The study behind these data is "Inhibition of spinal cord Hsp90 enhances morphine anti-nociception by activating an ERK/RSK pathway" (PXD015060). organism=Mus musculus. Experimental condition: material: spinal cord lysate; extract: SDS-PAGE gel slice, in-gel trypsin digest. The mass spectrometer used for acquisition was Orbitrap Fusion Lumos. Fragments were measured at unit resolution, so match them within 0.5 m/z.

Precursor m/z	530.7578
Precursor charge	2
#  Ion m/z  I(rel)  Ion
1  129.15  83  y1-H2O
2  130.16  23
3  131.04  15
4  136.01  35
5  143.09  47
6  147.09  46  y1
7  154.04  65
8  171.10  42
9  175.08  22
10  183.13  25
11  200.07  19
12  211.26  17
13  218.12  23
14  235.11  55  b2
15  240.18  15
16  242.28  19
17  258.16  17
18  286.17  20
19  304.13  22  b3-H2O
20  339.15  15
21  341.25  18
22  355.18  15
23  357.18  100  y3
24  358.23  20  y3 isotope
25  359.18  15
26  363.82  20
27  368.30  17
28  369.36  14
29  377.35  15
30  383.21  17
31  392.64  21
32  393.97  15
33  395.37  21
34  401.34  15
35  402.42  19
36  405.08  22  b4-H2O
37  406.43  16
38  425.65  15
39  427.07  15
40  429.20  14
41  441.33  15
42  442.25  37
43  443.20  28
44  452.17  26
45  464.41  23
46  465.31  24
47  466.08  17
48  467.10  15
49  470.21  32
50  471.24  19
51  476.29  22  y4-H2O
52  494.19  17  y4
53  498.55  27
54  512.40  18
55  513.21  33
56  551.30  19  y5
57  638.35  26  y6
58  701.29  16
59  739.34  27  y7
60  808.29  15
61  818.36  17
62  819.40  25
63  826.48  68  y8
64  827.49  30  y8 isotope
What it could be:
* SM(+15.99)STSGHPIK - 0.99
Monoisotopic mass: 1059.5019 Da
Precursor error: -0.8 ppm
Backbone bonds with an ion: 7 of 9
Protein match: Serine/threonine-protein kinase MARK1 (Mark1, Q8VHJ5)
Location: 554-563
Protein's organism: Mus musculus
Residues whose order the peaks leave open: S1-M2, P8-I9